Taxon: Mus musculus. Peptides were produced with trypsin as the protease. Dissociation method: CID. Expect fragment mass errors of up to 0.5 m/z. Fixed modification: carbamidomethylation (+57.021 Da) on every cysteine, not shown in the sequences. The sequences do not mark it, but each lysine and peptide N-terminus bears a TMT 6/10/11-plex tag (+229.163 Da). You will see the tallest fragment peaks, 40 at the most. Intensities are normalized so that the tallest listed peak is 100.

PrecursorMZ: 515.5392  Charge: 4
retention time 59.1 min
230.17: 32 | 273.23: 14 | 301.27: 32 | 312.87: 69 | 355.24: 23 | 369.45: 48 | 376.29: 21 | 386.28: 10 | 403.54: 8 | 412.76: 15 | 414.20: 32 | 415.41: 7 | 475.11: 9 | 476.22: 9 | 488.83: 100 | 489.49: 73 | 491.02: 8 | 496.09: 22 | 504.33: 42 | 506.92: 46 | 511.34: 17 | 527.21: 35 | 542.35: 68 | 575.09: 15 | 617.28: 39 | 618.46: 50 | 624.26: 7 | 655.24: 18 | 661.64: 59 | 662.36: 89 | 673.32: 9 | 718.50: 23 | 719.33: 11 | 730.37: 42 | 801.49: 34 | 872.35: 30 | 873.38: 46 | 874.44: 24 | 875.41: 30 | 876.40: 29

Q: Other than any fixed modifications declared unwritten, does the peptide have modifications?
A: The answer is no.

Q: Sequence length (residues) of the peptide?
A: A total of 14 residues.

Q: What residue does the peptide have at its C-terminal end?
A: Residue: lysine (K).

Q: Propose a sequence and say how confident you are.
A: EHQISSGDFPSLRK
Est. probability: 99%

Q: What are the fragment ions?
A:
- b(3)^2+, 312.87
- b(4)^2+, 369.45
- y(1), 376.29
- b(5)^2+ or y(9)^3+, 412.76
- y(6)^2+, 488.83
- b(2), 496.09
- precursor-18^4+, 511.34
- b(8)^2+, 542.35
- y(8)^2+, 575.09
- y(9)^2+, 618.46
- b(3), 624.26
- b(10)-18^2+, 655.24
- y(10)^2+, 662.36
- y(11)^2+, 718.50

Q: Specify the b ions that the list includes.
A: b2, b3, b4 and b8.

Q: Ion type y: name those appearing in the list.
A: y1, y6, y8, y9, y10 and y11.